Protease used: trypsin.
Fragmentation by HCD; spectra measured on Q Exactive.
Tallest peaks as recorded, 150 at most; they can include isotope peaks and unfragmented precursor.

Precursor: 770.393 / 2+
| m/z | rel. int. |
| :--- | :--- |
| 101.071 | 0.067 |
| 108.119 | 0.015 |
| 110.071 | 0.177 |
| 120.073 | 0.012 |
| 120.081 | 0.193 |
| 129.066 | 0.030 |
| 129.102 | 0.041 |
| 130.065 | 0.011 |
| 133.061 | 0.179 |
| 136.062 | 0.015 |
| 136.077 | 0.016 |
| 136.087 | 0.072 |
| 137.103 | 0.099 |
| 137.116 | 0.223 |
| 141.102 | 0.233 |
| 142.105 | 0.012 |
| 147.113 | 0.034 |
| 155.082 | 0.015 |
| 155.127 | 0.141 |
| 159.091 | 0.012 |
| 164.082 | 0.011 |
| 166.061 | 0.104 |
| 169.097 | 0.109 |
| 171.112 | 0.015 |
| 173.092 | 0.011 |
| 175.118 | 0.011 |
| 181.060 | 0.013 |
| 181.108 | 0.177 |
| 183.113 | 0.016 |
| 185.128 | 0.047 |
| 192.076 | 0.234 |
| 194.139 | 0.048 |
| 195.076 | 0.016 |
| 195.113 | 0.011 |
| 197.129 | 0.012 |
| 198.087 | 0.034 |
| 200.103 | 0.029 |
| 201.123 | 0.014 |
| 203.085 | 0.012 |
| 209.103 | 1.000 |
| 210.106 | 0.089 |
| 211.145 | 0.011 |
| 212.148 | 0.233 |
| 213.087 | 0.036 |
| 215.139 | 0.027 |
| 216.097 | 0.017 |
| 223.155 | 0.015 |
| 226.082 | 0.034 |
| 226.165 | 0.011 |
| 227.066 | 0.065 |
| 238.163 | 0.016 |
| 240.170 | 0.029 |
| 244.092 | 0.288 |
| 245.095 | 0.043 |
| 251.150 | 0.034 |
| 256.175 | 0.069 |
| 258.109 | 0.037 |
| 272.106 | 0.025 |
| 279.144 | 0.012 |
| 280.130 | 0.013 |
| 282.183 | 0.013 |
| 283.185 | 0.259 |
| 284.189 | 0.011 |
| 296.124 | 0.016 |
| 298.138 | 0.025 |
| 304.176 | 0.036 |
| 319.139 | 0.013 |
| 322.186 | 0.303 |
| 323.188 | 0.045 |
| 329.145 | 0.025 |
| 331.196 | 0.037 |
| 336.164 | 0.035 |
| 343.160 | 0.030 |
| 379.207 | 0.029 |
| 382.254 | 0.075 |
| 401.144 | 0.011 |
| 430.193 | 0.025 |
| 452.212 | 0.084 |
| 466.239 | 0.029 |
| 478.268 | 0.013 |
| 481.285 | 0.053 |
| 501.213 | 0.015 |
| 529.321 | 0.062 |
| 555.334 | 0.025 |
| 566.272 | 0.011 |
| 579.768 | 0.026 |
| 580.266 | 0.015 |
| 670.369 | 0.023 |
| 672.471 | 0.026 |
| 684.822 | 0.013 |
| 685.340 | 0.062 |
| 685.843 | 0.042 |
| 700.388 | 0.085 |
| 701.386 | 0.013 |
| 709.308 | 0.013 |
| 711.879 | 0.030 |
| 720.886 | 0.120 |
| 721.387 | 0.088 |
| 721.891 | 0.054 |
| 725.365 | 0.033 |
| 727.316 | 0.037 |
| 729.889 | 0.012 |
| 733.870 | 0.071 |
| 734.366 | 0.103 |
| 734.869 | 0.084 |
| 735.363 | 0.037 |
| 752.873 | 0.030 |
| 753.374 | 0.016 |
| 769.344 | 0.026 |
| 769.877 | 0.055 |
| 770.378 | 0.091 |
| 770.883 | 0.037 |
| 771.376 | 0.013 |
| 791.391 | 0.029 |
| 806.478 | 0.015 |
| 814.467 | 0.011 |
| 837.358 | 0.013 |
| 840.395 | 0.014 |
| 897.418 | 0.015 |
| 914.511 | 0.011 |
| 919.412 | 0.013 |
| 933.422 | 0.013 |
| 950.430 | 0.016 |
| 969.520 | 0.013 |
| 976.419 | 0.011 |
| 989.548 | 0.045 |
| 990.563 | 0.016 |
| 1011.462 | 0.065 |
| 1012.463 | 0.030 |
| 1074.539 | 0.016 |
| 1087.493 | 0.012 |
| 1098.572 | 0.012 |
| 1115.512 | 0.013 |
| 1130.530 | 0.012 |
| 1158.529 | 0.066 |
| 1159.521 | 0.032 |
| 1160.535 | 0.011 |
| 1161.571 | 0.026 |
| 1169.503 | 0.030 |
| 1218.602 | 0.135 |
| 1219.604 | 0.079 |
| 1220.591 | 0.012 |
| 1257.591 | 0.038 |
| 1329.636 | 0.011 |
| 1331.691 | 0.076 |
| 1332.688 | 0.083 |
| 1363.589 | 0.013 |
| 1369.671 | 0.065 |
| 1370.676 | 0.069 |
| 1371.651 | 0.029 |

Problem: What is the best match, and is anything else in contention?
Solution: AHLGSC[Carbamidomethyl]TLGNFVAGK[Label:13C(6)15N(2)] [99%]

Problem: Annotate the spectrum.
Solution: 101.071 -> internal AG-CO | 110.071 -> H immonium | 120.081 -> F immonium | 129.066 -> internal AG | 137.116 -> y1-H2O | 155.127 -> y1 | 171.112 -> internal LG | 181.108 -> a2 | 194.139 -> y2-H2O | 197.129 -> internal TL-H2O | 209.103 -> b2 | 210.106 -> b2 isotope | 212.148 -> y2 | 215.139 -> internal TL | 223.155 -> internal HL-CO | 251.150 -> internal HL | 283.185 -> y3 | 284.189 -> y3 isotope | 304.176 -> b3-H2O | 319.139 -> internal GNF | 322.186 -> b3 | 323.188 -> b3 isotope | 379.207 -> b4 | 382.254 -> y4 | 466.239 -> b5 | 529.321 -> y5 | 579.768 -> b11++ | 580.266 -> b11++ isotope | 684.822 -> b14-NH3++ | 700.388 -> y7 | 701.386 -> y7 isotope | 709.308 -> b7-H2O | 727.316 -> b7 | 840.395 -> b8 | 897.418 -> b9 | 914.511 -> y9 | 1011.462 -> b10 | 1012.463 -> b10 isotope | 1074.539 -> y10 | 1130.530 -> a11 | 1158.529 -> b11 | 1161.571 -> y11 | 1218.602 -> y12 | 1219.604 -> y12 isotope | 1257.591 -> b12 | 1331.691 -> y13 | 1332.688 -> y13 isotope

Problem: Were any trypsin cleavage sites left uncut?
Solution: No missed cleavages.

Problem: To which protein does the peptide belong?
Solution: Zinc finger protein 512 (ZNF512, Q96ME7), residues 425 to 439.

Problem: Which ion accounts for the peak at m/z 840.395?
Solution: m/z 840.395 is assigned as b8, that is, the first 8 residues (AHLGSCTL), charge 1+.

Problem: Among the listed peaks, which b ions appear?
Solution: b2, b3, b4, b5, b7, b8, b9, b10, b11 and b12.